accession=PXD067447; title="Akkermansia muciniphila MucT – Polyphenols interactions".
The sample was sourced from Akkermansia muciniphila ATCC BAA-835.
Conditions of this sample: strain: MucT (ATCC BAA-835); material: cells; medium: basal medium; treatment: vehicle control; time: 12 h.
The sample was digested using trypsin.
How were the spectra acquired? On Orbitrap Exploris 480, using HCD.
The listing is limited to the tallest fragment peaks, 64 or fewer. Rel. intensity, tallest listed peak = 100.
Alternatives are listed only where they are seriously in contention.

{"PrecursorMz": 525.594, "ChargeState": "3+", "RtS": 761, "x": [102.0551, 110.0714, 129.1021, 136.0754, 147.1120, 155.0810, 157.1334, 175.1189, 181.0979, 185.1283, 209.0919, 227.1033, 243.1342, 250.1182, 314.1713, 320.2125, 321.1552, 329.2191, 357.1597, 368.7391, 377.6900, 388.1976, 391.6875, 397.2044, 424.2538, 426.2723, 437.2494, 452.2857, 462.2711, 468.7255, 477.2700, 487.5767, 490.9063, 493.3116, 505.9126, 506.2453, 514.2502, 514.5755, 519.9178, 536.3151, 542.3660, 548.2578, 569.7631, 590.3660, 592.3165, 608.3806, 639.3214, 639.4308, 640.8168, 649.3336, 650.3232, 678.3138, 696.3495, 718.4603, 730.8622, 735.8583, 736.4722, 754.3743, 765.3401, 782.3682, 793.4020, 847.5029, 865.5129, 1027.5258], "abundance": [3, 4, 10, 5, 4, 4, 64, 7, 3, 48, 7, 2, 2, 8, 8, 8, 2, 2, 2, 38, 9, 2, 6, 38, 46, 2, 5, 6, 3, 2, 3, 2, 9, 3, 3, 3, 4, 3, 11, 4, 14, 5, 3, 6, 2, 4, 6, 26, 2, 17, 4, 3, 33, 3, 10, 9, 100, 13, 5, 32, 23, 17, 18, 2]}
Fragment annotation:
ion	m/z
y1	175.1189
y3	437.2494
y4	536.3151
y5	639.3214
y6	696.3495
y7	793.4020
y7^2	397.2044
y10^2	592.3165
y11^2	649.3336
y12^2	730.8622
y12^3	487.5767
b4	548.2578
b6	782.3682
b6^2	391.6875
b8^2	468.7255
b10^2	569.7631
y2-NH3	321.1552
y11-NH3^2	640.8168
b6-NH3	765.3401
a2	250.1182
a6	754.3743
p-NH3^3	519.9178
PGCV internal	357.1597
imm. H	110.0714
imm. Y	136.0754
Suggested sequence: NYNRPHPGCVVYR
How sure: 0.99
Modified residues: none
Probable co-eluting peptide: AIEPPPGIKK, 2+, precursor 525.32. Ions: y1 147.1120, b2 185.1283, b3 314.1713, y5 542.3660, y7 736.4722, y8 865.5129